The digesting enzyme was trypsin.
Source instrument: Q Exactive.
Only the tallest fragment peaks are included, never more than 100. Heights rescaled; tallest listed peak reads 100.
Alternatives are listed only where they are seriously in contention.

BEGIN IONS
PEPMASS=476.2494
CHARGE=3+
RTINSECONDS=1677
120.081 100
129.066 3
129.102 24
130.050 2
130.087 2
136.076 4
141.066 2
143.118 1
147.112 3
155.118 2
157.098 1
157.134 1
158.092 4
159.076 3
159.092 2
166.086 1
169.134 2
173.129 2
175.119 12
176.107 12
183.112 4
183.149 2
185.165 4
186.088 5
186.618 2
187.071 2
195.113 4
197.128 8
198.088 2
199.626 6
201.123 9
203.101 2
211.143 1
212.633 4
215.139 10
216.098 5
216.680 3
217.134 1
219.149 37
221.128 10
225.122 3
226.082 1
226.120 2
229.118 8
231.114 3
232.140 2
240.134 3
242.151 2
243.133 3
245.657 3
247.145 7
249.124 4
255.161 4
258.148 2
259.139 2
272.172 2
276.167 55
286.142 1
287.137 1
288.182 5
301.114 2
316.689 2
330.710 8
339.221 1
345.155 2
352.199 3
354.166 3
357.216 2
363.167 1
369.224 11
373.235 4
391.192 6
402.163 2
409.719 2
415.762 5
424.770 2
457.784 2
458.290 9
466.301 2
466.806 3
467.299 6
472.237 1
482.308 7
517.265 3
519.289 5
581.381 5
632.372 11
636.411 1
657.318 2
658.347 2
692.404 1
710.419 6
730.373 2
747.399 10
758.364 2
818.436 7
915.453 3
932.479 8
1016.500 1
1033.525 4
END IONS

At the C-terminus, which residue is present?
Arginine, symbol R.

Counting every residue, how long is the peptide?
Number of residues: 12.

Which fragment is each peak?
120.081 -> imm F, 276.167 -> y2, 219.149 -> a2, 175.119 -> y1, 632.372 -> y5, 747.399 -> y6, 221.128 -> FT-CO internal, 201.123 -> DL-CO internal, 932.479 -> y8, 229.118 -> DL internal, 818.436 -> y7, 247.145 -> b2, 391.192 -> y3, 519.289 -> y4, 216.098 -> TN internal, 186.088 -> NA internal, 158.092 -> y1-NH3, 249.124 -> FT internal, 1033.525 -> y9, 231.114 -> FT-H2O internal, 915.453 -> y8-NH3, 159.076 -> AD-CO internal, 517.265 -> y9++, 316.689 -> y5++, 301.114 -> NAD internal, 345.155 -> FTN-H2O internal, 409.719 -> y7++, 357.216 -> DLK internal, 187.071 -> AD internal, 259.139 -> y2-NH3, 198.088 -> TN-H2O internal, 730.373 -> y6-NH3, 402.163 -> TNAD internal, 472.237 -> DLKD internal, 287.137 -> TNA internal, 363.167 -> FTN internal, 1016.500 -> y9-NH3

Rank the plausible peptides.
#1 FVFTNADLKDTR	0.99

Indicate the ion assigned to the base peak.
m/z 120.081 corresponds to imm F, i.e. the immonium ion of phenylalanine.